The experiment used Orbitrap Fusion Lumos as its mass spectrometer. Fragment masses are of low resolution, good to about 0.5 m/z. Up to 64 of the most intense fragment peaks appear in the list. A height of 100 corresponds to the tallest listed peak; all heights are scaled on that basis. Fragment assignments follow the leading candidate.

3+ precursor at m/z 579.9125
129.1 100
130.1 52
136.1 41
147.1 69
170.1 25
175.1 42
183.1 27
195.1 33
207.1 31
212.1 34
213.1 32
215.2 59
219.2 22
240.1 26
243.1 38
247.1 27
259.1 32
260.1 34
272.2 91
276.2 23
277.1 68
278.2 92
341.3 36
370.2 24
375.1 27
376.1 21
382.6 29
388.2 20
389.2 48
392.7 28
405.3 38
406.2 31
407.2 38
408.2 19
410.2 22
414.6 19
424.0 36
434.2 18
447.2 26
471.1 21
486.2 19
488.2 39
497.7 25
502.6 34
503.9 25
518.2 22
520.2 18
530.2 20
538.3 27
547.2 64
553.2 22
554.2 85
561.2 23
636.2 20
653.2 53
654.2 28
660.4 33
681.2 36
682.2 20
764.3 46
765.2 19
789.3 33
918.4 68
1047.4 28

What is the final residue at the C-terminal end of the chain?
Lysine, i.e. K.

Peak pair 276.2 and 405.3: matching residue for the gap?
Gap: 129.1 | Match: glutamate (E) | Residue mass: 129.0

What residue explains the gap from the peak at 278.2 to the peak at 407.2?
Observed 129.0, residue mass 129.0, matched to glutamate (E).

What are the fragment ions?
147.1 → y1+ +K
278.2 → y2+ +M
407.2 → y3+ +E
554.2 → y4+ +F
653.2 → y5+ +V
276.2 → b2+ +KM[Oxidation]
405.3 → b3+ +E
681.2 → b5+ +M[Oxidation]E
341.3 → b5++
414.6 → b6++ +M[Oxidation]
129.1 → y1-H2O+
260.1 → y2-H2O+
636.2 → y5-NH3+
259.1 → b2-NH3+
654.2 → y5+ isotope
682.2 → b5+ isotope

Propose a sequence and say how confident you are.
KM[Oxidation]EM[Oxidation]EM[Oxidation]EQVFEMK (prob. 99%)

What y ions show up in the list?
y1, y2, y3, y4 and y5.

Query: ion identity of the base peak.
m/z 129.1, ion y1-H2O+, the last residue (K), charge 1+ after loss of water.

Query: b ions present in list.
b2, b3, b5 and b6.